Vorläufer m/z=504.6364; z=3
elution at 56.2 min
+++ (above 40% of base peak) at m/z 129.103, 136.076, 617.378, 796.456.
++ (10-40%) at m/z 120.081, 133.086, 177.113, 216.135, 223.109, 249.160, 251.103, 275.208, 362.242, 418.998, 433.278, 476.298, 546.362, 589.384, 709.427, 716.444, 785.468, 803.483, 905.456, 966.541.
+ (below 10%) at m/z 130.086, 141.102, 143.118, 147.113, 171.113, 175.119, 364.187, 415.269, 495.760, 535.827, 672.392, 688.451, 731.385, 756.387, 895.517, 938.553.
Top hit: RLSFLVSYIASKK
Match confidence: almost certain
Mass error: +0.1 ppm
Explained intensity: 79%
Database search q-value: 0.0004
From protein: Glutamine--tRNA ligase (QARS1, P47897)
Residues: 68-80
Precursor neutral mass: 1510.887 Da
Order not shown by the fragments: R1-L5
Assigned peaks:
y1 +K 147.113
y2 +K 275.208
y3 +S 362.242
y4 +A 433.278
y5 +I 546.362
y6 +Y 709.427
y7 +S 796.456
y8 +V 895.517
b5 617.378
b6 +V 716.444
b7 +S 803.483
b8 +Y 966.541
y1-H2O 129.103
y1-NH3 130.086
y4-H2O 415.269
b7-H2O 785.468
a5 589.384
a6 688.451
a8 938.553
int. SK 216.135
int. SY-CO 223.109
int. SY 251.103
int. SYI 364.187
immonium F 120.081
immonium Y 136.076

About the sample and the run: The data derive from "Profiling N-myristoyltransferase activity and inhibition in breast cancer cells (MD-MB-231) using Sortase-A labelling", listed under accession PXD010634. Organism(s): Homo sapiens. The study tests sortase A (SrtA) labelling of free N-terminal glycine proteins in whole-cell lysates as a readout of N-myristoyltransferase (NMT) inhibition. These runs come from the substrate-specificity experiment: lysates of MDA-MB-231 cells treated with the NMT inhibitor IMP-1088 were split and incubated with or without SrtA and biotinylated depsipeptide, then biotinylated peptides were enriched and identified. Sample details: strain: MDA-MB-231; material: cell lysate; treatment: IMP-1088 (NMT inhibitor); dose: 100 nM; time: 24 h; medium: low-glucose DMEM with 10% FBS; extract: no SrtA control, biotin peptide enrichment. Protease for the digest: trypsin. Fragmentation by HCD; spectra measured on Q Exactive.